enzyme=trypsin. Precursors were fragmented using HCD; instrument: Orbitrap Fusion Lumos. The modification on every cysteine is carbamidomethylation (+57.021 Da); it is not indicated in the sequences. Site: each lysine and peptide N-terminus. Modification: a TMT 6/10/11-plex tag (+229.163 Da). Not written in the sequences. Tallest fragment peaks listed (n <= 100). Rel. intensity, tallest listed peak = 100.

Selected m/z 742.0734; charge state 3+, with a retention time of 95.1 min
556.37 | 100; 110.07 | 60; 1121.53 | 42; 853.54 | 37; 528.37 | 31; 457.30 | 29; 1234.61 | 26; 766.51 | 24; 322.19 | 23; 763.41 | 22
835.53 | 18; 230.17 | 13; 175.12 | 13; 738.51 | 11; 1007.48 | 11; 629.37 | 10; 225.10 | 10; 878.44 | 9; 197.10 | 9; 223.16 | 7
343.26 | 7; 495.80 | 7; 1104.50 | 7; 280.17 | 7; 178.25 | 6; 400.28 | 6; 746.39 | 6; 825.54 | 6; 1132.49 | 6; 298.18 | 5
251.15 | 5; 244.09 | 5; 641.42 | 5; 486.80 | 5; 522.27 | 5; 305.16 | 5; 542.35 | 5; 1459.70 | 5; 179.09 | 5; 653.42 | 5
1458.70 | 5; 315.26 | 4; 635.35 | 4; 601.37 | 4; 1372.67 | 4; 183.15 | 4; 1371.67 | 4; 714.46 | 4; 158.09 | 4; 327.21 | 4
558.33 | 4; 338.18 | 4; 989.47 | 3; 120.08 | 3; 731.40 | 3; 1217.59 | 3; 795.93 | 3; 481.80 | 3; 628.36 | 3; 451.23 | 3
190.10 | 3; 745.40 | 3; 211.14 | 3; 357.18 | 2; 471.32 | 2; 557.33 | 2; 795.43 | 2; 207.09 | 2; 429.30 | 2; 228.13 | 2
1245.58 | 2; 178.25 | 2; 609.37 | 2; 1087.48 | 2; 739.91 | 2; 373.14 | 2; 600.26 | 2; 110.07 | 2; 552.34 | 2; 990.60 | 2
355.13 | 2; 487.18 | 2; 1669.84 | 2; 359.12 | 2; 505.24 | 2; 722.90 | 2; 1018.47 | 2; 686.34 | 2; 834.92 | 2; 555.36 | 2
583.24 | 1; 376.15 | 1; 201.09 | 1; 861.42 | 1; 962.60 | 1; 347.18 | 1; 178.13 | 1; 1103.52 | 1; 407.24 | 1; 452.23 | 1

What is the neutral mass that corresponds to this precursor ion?
The neutral mass is 2223.198 Da, from (m/z − 1.00728) × 3.

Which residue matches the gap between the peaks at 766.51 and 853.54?
Taking the difference yields 87.03, in agreement with serine (S), residue mass 87.03.

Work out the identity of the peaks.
[(175.12, "y1 +R"), (322.19, "y2 +F"), (451.23, "y3 +E"), (522.27, "y4 +A"), (635.35, "y5 +L"), (763.41, "y6 +Q"), (878.44, "y7 +D"), (1007.48, "y8 +E"), (1121.53, "y9 +N"), (1234.61, "y10 +L"), (1371.67, "y11 +H"), (686.34, "y11 2+"), (1458.70, "y12 +S"), (834.92, "y14 2+ +PI"), (343.26, "b1 +I"), (400.28, "b2 +G"), (457.30, "b3 +G"), (556.37, "b4 +V"), (653.42, "b5 +P"), (766.51, "b6 +I"), (853.54, "b7 +S"), (990.60, "b8 +H"), (495.80, "b8 2+"), (552.34, "b9 2+ +L"), (609.37, "b10 2+ +N"), (731.40, "b12 2+ +ED"), (795.43, "b13 2+ +Q"), (158.09, "y1-NH3"), (305.16, "y2-NH3"), (505.24, "y4-NH3"), (745.40, "y6-H2O"), (746.39, "y6-NH3"), (861.42, "y7-NH3"), (989.47, "y8-H2O"), (1103.52, "y9-H2O"), (1104.50, "y9-NH3"), (1217.59, "y10-NH3"), (835.53, "b7-H2O"), (486.80, "b8-H2O 2+"), (315.26, "a1"), (429.30, "a3"), (528.37, "a4"), (738.51, "a6"), (825.54, "a7"), (962.60, "a8"), (183.15, "int(PI-CO)"), (197.10, "int(SH-CO)"), (201.09, "int(AE)"), (207.09, "int(SH-H2O)"), (211.14, "int(PI)"), (223.16, "int(HL-CO)"), (225.10, "int(SH)"), (228.13, "int(LN)"), (244.09, "int(NE)"), (251.15, "int(HL)"), (280.17, "int(PIS-H2O)"), (298.18, "int(PIS)"), (338.18, "int(ISH)"), (355.13, "int(EDQ-H2O)"), (357.18, "int(LNE)"), (359.12, "int(NED)"), (373.14, "int(EDQ)"), (452.23, "int(SHLN)"), (487.18, "int(NEDQ)"), (110.07, "immonium H"), (120.08, "immonium F"), (230.17, "cleaved tag"), (795.93, "b13 2+ 13C"), (1372.67, "y11 13C"), (1459.70, "y12 13C")]

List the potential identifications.
- IGGVPISHLNEDQLAEFR: 99%

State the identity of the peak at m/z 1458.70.
The peak at m/z 1458.70 is the ion y12, which here means the last 12 residues (SHLNEDQLAEFR), charge 1+.

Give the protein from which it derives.
ABC transporter related (Dhaf_0492, B8FU10), residues 70 to 87.